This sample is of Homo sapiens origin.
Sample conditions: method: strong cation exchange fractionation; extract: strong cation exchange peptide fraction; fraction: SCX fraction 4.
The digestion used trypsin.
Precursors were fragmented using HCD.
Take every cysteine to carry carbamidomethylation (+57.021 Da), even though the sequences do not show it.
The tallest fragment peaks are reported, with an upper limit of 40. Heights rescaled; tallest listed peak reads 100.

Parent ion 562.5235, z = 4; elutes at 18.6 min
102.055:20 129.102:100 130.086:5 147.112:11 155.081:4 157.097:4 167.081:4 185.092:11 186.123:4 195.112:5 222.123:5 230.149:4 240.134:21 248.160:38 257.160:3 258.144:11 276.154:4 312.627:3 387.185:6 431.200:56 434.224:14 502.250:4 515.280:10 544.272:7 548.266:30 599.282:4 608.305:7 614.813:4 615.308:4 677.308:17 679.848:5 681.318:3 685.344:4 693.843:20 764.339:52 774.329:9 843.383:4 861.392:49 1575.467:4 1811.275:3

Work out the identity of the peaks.
147.11: y1, 248.16: y2, 434.22: y4, 548.27: y5, 677.31: y6, 764.34: y7, 861.39: y8, 431.20: y8++, 258.14: b2, 387.19: b3, 515.28: b4, 693.84: b13++, 129.10: y1-H2O, 130.09: y1-NH3, 843.38: y8-H2O, 240.13: b2-H2O, 185.09: b3-H2O++, 230.15: a2, 186.12: internal GK, 257.16: internal KQ, 102.06: Imm-E

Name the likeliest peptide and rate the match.
  KEEKQEAGKEGTAPSENGETK (prob. 99%)

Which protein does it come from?
High mobility group nucleosome-binding domain-containing protein 3 (HMGN3, Q15651), residues 64 to 84.

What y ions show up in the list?
y1, y2, y4, y5, y6, y7 and y8.